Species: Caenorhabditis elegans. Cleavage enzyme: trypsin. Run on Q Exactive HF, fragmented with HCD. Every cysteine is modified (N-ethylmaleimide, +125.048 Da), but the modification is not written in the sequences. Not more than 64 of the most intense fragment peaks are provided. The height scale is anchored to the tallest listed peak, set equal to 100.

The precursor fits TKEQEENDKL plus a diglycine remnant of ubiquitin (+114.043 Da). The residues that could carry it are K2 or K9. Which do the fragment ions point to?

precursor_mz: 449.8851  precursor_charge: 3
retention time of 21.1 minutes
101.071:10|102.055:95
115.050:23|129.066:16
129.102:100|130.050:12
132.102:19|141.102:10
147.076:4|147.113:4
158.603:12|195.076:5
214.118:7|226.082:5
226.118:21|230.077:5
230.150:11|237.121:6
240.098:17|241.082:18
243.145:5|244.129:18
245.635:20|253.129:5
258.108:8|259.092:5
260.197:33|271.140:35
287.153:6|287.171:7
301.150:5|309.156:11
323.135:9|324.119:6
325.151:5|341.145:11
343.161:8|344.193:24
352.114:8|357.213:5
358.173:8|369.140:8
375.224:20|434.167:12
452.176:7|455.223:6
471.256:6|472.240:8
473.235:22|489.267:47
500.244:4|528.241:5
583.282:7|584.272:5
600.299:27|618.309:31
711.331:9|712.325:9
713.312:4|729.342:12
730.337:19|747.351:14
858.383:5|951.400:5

The site is K2: TK[+114.0429]EQEENDKL. When tested against y2 at 260.197, b2 at 344.193 and y5 at 618.309, the placement at K2 holds and the placement at K9 does not.

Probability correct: 0.98
Assignments: Imm-Q at 101.07; Imm-E at 102.06; y1 at 132.10; b3^2 at 237.12; y2 at 260.20; b4^2 at 301.15; b2 at 344.19; y3-18 at 357.21; NDK internal at 358.17; y3 at 375.22; b3-18 at 455.22; y4-18 at 471.26; y4-17 at 472.24; b3 at 473.24; y4 at 489.27; K[+114.0429]EQ internal at 500.24; b4-18 at 583.28; b4-17 at 584.27; y5-18 at 600.30; y5 at 618.31; b5-18 at 712.33; b5-17 at 713.31; y6-18 at 729.34; b5 at 730.34; y6 at 747.35; y7-17 at 858.38